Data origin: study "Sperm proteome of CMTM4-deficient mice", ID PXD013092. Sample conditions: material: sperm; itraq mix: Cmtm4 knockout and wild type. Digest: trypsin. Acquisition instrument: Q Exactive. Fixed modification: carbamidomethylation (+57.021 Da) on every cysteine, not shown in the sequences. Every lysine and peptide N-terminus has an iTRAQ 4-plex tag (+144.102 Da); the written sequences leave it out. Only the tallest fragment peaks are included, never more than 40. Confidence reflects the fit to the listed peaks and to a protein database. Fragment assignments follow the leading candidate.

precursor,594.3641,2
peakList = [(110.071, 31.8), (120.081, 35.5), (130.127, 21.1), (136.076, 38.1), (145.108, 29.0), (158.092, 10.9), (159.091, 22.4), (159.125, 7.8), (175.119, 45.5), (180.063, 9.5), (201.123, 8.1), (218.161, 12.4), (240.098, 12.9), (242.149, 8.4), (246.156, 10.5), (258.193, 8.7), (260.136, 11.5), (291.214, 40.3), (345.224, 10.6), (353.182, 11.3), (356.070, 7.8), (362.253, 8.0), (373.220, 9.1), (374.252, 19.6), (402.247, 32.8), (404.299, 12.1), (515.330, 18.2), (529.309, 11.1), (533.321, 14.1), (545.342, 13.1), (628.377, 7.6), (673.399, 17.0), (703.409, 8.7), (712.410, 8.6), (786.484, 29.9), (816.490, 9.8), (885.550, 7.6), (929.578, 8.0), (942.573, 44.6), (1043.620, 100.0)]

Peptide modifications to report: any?
None.

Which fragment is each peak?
{"175.119": "y1 +R", "345.224": "y3 +LG", "545.342": "y5 +SL", "673.399": "y6 +Q", "786.484": "y7 +L", "885.550": "y8 +V", "942.573": "y9 +G", "246.156": "b1 +T", "402.247": "b3 +GV", "515.330": "b4 +L", "158.092": "y1-NH3", "712.410": "b6-H2O", "218.161": "a1", "374.252": "a3", "145.108": "cleaved tag"}

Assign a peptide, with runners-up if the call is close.
TGVLQSLLGR (secure, 99%)

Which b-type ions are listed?
b1, b3 and b4.

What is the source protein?
Mitochondrial Rho GTPase 1 (Rhot1, Q8BG51), residues 445 to 454.

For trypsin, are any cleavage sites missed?
It has none.